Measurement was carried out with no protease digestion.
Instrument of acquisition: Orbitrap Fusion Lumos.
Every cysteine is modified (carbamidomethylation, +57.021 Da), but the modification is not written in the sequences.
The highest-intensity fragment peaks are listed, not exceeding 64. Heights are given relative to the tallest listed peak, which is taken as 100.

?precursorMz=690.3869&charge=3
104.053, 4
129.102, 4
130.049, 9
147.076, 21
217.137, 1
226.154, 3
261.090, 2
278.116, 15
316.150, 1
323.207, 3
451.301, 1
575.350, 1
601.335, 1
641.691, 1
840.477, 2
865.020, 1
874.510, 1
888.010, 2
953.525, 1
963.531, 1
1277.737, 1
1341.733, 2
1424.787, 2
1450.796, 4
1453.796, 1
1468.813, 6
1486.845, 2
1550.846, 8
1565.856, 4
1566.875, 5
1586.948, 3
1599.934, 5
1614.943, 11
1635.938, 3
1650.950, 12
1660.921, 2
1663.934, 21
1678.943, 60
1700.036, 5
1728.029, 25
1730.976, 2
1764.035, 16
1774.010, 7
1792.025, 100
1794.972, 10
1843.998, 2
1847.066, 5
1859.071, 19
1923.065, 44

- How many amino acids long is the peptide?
  18 residues in total.

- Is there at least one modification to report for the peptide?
  Yes. The peptide carries the following: oxidation on M11.

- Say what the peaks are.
  y(1)+ +Q 147.08; y(2)+ +M 278.12; y(5)+ +PLL 601.34; y(16)+ 1844.00; b(2)+ +KP 226.15; b(3)+ +P 323.21; b(4)+ +K 451.30; b(10)++ 575.35; b(13)+ +M[Oxidation]AT 1468.81; b(14)+ +P 1565.86; b(15)+ +L 1678.94; b(16)+ +L 1792.03; b(17)+ +M 1923.07; y(1)-NH3+ 130.05; y(2)-NH3+ 261.09; b(13)-H2O+ 1450.80; b(15)-CH4SO+ 1614.94; b(15)-H2O+ 1660.92; b(16)-CH4SO+ 1728.03; b(16)-H2O+ 1774.01; b(16)-NH3++ 888.01; b(17)-CH4SO+ 1859.07; b(17)-NH3++ 953.53; a(15)+ 1650.95; a(16)+ 1764.04; Imm-M 104.05

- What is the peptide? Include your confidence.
  KPPKPVSKMRM[Oxidation]ATPLLMQ - high; else KPPKPVSKM[Oxidation]RMATPLLMQ - very low

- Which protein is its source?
  HLA class II histocompatibility antigen gamma chain (CD74, P04233, Homo sapiens), residues 99 to 116.